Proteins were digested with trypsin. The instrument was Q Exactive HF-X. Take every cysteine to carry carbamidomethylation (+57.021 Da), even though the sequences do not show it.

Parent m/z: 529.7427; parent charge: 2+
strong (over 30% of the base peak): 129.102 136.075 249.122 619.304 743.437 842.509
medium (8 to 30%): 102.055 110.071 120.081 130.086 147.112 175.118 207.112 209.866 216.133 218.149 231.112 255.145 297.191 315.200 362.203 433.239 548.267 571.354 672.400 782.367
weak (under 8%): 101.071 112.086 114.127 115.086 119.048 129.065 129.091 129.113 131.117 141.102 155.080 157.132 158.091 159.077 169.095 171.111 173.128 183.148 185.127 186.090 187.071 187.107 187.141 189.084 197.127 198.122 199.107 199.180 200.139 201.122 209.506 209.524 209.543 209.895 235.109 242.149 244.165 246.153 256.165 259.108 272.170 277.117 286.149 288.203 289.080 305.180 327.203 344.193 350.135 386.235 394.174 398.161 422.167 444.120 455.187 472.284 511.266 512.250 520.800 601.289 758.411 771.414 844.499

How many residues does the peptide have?
It contains 10 residues.

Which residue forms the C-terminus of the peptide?
K = lysine.

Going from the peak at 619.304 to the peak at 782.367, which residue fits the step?
The observed gap, 163.063, agrees with the residue mass of tyrosine (Y), 163.063.

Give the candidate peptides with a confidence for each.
{"EFYADAGSAK": "high, 99%"}

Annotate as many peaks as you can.
y1 +K	147.112
y2 +A	218.149
y3 +S	305.180
y4 +G	362.203
y5 +A	433.239
y6 +D	548.267
y7 +A	619.304
y8 +Y	782.367
b2 +EF	277.117
y1-H2O	129.102
y1-NH3	130.086
y2-H2O	200.139
y2-NH3	201.122
y4-H2O	344.193
y7-H2O	601.289
b2-H2O	259.108
b3-H2O	422.167
a1	102.055
a2	249.122
int(YAD)	350.135
Imm-F	120.081
Imm-Y	136.075